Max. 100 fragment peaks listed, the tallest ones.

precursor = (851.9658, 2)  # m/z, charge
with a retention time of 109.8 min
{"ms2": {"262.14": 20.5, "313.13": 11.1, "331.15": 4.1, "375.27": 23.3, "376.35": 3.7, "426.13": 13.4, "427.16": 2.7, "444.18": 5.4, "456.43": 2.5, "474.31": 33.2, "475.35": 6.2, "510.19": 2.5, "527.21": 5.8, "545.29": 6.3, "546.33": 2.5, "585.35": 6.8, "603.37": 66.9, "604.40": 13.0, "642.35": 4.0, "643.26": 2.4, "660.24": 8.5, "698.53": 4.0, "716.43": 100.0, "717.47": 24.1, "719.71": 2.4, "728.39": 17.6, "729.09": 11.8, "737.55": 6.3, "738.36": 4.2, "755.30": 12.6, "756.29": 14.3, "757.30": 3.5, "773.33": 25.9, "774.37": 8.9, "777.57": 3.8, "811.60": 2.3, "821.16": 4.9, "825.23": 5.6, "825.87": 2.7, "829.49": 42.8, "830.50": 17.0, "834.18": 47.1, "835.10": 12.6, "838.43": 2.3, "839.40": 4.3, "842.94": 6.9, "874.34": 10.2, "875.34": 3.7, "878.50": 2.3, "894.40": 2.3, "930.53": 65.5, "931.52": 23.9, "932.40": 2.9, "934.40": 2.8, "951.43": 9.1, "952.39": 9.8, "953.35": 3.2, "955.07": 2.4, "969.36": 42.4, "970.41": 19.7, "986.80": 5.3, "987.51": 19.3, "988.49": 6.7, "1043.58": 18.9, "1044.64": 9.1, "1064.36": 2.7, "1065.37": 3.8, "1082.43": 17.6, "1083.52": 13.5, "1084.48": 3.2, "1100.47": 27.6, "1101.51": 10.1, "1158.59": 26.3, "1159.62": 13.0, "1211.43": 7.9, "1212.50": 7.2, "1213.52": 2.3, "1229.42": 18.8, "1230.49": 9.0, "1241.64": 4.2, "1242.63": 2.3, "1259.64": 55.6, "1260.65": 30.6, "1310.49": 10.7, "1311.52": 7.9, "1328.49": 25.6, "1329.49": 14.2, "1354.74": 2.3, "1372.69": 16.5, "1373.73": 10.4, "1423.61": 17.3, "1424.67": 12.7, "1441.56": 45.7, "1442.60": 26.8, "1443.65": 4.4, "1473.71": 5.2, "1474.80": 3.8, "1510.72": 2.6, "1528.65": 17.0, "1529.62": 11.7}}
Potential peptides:
1. NDTLTDLTIIEVLSR 0.99
Elemental formula: C73H127N19O27; Calculated mass: 1701.9149 Da; Intensity explained: 73%; Bond coverage: 13 of 14; Observed mass: 1701.917 Da; Order not fixed by the main ion series: N1-D2
Fragment annotation: {"y2": 262.14, "y3": 375.27, "y4": 474.31, "y5": 603.37, "y6": 716.43, "y7": 829.49, "y8": 930.53, "y9": 1043.58, "y10": 1158.59, "y11": 1259.64, "y12": 1372.69, "y13^2": 737.55, "b3": 331.15, "b4": 444.18, "b5": 545.29, "b6": 660.24, "b7": 773.33, "b8": 874.34, "b9": 987.51, "b10": 1100.47, "b13": 1441.56, "b14": 1528.65, "y5-18": 585.35, "y11-18": 1241.64, "y12-18": 1354.74, "y13-18^2": 728.39, "b3-18": 313.13, "b4-18": 426.13, "b5-18": 527.21, "b6-18": 642.35, "b7-18": 755.30, "b7-17": 756.29, "b9-18": 969.36, "b14-18": 1510.72, "parent-18^2": 842.94, "y3 iso1": 376.35, "y4 iso1": 475.35, "b5 iso1": 546.33, "y5 iso1": 604.40, "y6 iso1": 717.47, "b7-17 iso1": 757.30, "b7 iso1": 774.37, "y7 iso1": 830.50, "b8 iso1": 875.34, "y8 iso1": 931.52, "b9 iso1": 988.49, "y9 iso1": 1044.64, "b10 iso1": 1101.51, "y10 iso1": 1159.62, "y11 iso1": 1260.65, "y12 iso1": 1373.73, "b13 iso1": 1442.60, "b14 iso1": 1529.62}

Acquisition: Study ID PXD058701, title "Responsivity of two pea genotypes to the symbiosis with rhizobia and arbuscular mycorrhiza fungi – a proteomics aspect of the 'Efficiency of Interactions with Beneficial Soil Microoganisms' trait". organism=Lathyrus oleraceus. Sample conditions: strain: k-8274 (cv. Vendevil, highly responsive); material: root; treatment: Rhizobium leguminosarum bv. viciae RCAM 1026 + arbuscular mycorrhizal fungi; time: 4 weeks growth; medium: non-sterile soil. For digestion, trypsin was used. These are CID spectra acquired on LTQ Orbitrap. The fragment scans are low resolution (about ±0.5 m/z).